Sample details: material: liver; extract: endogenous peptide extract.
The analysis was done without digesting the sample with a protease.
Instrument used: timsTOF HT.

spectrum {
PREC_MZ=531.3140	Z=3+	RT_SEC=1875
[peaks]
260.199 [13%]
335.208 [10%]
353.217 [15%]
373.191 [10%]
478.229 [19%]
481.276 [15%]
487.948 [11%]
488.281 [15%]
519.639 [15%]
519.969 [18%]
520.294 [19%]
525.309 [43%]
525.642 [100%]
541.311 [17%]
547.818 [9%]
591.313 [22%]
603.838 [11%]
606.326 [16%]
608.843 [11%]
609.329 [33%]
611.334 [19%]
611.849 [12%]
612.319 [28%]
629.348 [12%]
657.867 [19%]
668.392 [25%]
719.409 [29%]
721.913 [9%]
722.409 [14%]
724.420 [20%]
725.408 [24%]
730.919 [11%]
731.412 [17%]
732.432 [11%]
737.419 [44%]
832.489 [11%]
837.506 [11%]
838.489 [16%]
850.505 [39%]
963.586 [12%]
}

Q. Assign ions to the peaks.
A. y2 +KL = 260.199; y5 +DYA = 609.329; y6 +K = 737.419; y7 +L = 850.505; y8 +I = 963.586; y9++ +M = 547.818; y10++ +Q = 611.849; y11++ +L = 668.392; y12++ +K = 732.432; b5 = 629.348; b12++ = 730.919; y5-H2O = 591.313; y6-H2O = 719.409; y7-H2O = 832.489; b3-NH3 = 353.217; b4-NH3 = 481.276; b5-H2O = 611.334; b5-NH3 = 612.319; b6-H2O = 724.420; b6-NH3 = 725.408; b7-H2O = 837.506; b7-NH3 = 838.489; b9-NH3++ = 541.311; b11-H2O++ = 657.867; b12-H2O++ = 721.913; b12-NH3++ = 722.409; precursor-H2O+++ = 525.309; precursor-NH3+++ = 525.642; internal LQM = 373.191; internal KDYA = 478.229

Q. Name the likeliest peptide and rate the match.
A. QKLQMILKDYAKL
P(correct): 99%

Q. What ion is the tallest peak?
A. Assignment for m/z 525.642: precursor-NH3+++, i.e. the whole peptide after loss of ammonia.

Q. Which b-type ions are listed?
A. b5 and b12.

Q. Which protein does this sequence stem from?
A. Peroxisomal multifunctional enzyme type 2 (Hsd17b4, P51660), residues 723 to 735.

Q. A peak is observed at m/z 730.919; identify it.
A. You are looking at b12++ at m/z 730.919, which corresponds to the first 12 residues (QKLQMILKDYAK), charge 2+.